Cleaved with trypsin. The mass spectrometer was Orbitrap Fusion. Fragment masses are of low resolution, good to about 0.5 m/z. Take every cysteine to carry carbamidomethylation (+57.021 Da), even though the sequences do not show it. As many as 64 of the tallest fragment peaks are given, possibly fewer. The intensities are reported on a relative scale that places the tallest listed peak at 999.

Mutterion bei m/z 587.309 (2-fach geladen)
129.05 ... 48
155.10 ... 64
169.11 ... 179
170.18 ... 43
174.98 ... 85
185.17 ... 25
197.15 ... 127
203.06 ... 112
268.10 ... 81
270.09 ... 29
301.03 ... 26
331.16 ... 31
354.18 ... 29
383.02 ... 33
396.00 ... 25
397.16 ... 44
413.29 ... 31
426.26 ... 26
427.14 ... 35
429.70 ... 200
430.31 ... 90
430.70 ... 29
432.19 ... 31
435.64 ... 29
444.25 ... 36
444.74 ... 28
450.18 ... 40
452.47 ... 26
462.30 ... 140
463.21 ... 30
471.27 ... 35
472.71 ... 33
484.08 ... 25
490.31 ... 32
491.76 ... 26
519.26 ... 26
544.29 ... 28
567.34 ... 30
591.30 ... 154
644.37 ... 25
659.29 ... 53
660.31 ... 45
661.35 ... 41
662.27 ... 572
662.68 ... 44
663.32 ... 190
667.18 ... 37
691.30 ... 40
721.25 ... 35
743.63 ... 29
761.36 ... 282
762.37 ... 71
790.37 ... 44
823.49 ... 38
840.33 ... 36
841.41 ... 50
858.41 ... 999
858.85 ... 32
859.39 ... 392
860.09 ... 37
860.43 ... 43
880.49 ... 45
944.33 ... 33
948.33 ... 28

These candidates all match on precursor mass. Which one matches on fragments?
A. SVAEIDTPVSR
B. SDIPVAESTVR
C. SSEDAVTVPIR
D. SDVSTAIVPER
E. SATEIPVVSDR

B - SDIPVAESTVR.

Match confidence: 99%
Annotation:
  462.30 y4
  591.30 y5
  662.27 y6
  761.36 y7
  858.41 y8
  429.70 y8²⁺
  203.06 b2
  413.29 b4
  444.25 y4-H2O
  644.37 y6-H2O
  841.41 y8-NH3
  174.98 a2 or y1
  463.21 y4+i
  762.37 y7+i